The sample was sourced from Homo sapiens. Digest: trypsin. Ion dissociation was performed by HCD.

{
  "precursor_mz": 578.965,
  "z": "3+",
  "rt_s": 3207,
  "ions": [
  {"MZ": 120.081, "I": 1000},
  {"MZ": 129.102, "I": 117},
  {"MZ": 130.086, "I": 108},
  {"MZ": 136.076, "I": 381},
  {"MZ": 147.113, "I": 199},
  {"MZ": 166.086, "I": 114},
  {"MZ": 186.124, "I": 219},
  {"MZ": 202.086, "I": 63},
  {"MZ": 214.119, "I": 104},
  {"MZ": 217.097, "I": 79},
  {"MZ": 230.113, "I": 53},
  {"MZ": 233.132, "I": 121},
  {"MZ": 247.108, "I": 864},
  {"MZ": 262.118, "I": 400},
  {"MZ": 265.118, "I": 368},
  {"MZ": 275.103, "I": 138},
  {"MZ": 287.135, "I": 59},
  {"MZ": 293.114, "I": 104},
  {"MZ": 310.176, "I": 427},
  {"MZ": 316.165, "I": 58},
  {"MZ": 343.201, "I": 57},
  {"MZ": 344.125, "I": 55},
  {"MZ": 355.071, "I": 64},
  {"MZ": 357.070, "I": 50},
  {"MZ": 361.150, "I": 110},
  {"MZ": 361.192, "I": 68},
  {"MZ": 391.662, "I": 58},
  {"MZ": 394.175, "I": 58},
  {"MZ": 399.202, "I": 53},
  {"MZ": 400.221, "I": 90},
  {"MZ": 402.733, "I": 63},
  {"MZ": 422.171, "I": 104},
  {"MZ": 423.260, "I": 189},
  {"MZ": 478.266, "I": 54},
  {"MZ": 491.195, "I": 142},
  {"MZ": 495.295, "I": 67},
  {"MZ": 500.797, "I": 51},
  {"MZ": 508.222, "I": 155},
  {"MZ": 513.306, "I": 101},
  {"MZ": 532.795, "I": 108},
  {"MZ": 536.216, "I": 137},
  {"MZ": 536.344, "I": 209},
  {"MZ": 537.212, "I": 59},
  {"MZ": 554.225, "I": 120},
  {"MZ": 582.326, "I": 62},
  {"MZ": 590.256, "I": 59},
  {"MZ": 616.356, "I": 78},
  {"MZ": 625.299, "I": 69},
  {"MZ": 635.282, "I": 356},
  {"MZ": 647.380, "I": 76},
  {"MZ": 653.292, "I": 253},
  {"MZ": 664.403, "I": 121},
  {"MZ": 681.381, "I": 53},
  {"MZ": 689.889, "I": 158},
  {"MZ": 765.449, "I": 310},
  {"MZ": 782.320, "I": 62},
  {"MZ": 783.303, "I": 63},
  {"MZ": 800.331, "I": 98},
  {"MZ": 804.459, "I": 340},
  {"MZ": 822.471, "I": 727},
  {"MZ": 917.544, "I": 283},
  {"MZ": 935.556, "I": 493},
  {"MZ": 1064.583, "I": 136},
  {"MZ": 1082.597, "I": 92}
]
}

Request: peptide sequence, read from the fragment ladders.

The precursor appears at m/z 578.965 with charge 3+; its neutral mass is 1733.873 Da.

Series: y; read from: C-terminus; start: water plus a proton (19.018):
y1 147.113: +128.095 = K
y2 310.176: +163.063 = Y
y3 423.260: +113.084 = L/I
y4 536.344: +113.084 = L/I
y5 664.403: +128.059 = Q
y6 765.449: +101.046 = T
y7 822.471: +57.022 = G
y8 935.556: +113.085 = L/I
y9 1082.597: +147.041 = M(+15.99)
Step from the last y ion to MH+: 652.28 = an unassigned stretch

b series, read from the N-terminus, starting from a proton (1.007):
b2 293.114: +292.107 = a gap that could be E + Y
b4 554.225: +261.111 = a gap that could be F + N
b5 653.292: +99.067 = V
b6 800.331: +147.039 = M(+15.99)

These steps get as far as [292.107 Da][261.111 Da]VM(ox)LGTQLLYK, leaving the gaps open. L = Leu or Ile.

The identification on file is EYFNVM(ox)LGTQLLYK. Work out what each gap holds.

292.107 = EY (calculated 292.106)
261.111 = FN (calculated 261.111)
Its calculated mass is 1733.870 Da, and the precursor gives 1733.873.

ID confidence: 0.99
Fragment annotation: 120.08 = F immonium, 822.47 = y(7), 935.56 = y(8), 310.18 = y(2), 262.12 = internal-FN, 136.08 = Y immonium, 265.12 = a(2), 635.28 = b(5)-H2O, 804.46 = y(7)-H2O, 765.45 = y(6), 917.54 = y(8)-H2O, 653.29 = b(5), 186.12 = internal-NV-CO, 536.34 = y(4), 147.11 = y(1), 423.26 = y(3), 508.22 = internal-FNVM(ox), 275.10 = b(2)-H2O, 536.22 = b(4)-H2O, 1064.58 = y(9)-H2O, 664.40 = y(5), 554.23 = b(4), 129.10 = y(1)-H2O, 130.09 = y(1)-NH3, 532.80 = y(9)-H2O(2+), 293.11 = b(2), 214.12 = internal-NV, 422.17 = b(3)-H2O, 800.33 = b(6), 1082.60 = y(9), 400.22 = internal-LGTQ, 647.38 = y(5)-NH3, 625.30 = a(5), 402.73 = y(7)-H2O(2+), 783.30 = b(6)-NH3, 782.32 = b(6)-H2O, 582.33 = y(10)-H2O(2+), 287.14 = internal-GTQ, 230.11 = internal-TQ